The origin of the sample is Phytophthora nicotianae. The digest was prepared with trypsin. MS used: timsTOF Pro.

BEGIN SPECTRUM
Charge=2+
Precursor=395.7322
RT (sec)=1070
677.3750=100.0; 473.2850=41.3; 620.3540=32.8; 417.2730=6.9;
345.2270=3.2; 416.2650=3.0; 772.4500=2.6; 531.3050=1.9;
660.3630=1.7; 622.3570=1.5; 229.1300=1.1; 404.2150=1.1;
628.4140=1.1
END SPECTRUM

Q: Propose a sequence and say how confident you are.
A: LGFGAVAR [very strong]

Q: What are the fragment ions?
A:
y2-NH3 229.1300
y3 345.2270
y4 416.2650
y5 473.2850
y6 620.3540
y7 677.3750

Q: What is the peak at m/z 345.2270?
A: m/z 345.2270 is identified as y3, representing the last 3 residues (VAR), charge 1+.